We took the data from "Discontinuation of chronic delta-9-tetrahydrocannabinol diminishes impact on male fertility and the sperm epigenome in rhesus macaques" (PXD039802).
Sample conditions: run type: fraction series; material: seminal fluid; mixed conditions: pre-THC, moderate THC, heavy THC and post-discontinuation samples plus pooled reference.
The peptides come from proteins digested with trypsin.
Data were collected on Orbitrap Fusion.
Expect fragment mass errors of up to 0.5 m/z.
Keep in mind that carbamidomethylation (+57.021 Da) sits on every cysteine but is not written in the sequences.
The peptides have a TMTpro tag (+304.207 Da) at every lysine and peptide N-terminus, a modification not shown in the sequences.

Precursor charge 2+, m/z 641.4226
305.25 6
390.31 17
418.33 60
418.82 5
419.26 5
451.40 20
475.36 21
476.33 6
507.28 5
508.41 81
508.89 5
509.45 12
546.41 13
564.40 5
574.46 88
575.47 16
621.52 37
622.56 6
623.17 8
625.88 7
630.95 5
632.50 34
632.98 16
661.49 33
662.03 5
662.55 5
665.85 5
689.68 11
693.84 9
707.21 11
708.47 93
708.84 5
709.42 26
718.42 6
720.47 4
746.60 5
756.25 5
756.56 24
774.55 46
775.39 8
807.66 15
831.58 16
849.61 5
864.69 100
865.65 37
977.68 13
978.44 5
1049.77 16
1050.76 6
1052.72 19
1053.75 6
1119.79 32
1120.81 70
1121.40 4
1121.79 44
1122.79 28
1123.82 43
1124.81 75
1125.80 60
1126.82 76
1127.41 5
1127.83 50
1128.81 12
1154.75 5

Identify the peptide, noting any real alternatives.
1. LGVSIGK (confidence 0.99)

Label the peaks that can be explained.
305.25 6 unassigned
390.31 17 a1
418.33 60 b1
418.82 5 unassigned
419.26 5 unassigned
451.40 20 y1
475.36 21 b2
476.33 6 b2 13C
507.28 5 unassigned
508.41 81 y2
508.89 5 unassigned
509.45 12 unassigned
546.41 13 a3
564.40 5 unassigned
574.46 88 b3
575.47 16 b3 13C
621.52 37 y3
622.56 6 y3 13C
623.17 8 unassigned
625.88 7 unassigned
630.95 5 unassigned
632.50 34 parent-H2O(2+)
632.98 16 unassigned
661.49 33 b4
662.03 5 unassigned
662.55 5 unassigned
665.85 5 unassigned
689.68 11 unassigned
693.84 9 unassigned
707.21 11 unassigned
708.47 93 y4
708.84 5 unassigned
709.42 26 unassigned
718.42 6 unassigned
720.47 4 unassigned
746.60 5 a5
756.25 5 unassigned
756.56 24 b5-H2O
774.55 46 b5
775.39 8 b5 13C
807.66 15 y5
831.58 16 b6
849.61 5 unassigned
864.69 100 y6
865.65 37 y6 13C
977.68 13 unassigned
978.44 5 unassigned
1049.77 16 unassigned
1050.76 6 unassigned
1052.72 19 unassigned
1053.75 6 unassigned
1119.79 32 unassigned
1120.81 70 unassigned
1121.40 4 unassigned
1121.79 44 unassigned
1122.79 28 unassigned
1123.82 43 unassigned
1124.81 75 unassigned
1125.80 60 unassigned
1126.82 76 unassigned
1127.41 5 unassigned
1127.83 50 unassigned
1128.81 12 unassigned
1154.75 5 unassigned